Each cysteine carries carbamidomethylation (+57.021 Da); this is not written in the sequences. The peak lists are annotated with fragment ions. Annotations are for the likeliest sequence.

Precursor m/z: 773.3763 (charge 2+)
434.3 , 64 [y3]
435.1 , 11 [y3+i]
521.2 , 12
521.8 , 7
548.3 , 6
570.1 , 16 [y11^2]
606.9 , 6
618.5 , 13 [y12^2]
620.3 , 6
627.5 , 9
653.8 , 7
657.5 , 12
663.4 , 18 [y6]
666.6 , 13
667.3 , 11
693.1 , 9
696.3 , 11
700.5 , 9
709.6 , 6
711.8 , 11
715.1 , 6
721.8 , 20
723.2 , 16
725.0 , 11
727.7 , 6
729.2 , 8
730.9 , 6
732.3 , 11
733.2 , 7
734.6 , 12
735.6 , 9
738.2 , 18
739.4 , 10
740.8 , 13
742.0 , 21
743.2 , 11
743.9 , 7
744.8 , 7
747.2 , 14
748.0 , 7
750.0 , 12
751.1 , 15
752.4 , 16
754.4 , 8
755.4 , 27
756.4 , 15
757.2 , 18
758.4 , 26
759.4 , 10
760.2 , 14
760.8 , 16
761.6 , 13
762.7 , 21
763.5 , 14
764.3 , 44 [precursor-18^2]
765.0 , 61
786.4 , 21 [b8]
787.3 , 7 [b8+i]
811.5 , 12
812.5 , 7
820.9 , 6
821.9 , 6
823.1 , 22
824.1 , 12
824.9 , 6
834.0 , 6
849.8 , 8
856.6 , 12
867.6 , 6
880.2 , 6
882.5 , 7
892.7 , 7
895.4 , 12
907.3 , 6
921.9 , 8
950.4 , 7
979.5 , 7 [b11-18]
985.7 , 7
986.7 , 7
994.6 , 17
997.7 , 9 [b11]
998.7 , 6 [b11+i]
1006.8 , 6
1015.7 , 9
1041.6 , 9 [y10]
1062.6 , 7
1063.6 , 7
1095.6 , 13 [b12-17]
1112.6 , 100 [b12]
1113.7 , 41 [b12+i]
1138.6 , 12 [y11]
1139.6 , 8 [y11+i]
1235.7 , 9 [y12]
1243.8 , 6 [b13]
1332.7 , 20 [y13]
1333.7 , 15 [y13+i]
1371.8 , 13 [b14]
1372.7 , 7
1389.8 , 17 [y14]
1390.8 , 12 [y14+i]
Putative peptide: RGPPPPPSPGGDMQR, almost certain, 99%
Formula: C65H104N22O20S | Calculated monoisotopic mass: 1544.7518 Da | Bond coverage: 11 of 14 | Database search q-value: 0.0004 | Protein: MI domain-containing protein (CHLRE_17g696250v5, A0A2K3CNL9) | Taxon: Chlamydomonas reinhardtii | Residues whose order the peaks leave open: P6-S8

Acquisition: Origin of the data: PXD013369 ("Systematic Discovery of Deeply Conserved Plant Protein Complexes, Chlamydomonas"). Sample species: Chlamydomonas reinhardtii. Sample details: run type: fraction series; strain: UTEX 2337 (cell wall-less); material: whole cells; extract: nuclear extract (CelLytic PN kit); method: size exclusion fractionation (BioSep-SEC-s4000), Orbitrap Fusion; fraction: 34. Protease: trypsin. Fragment tolerance: 0.5 m/z.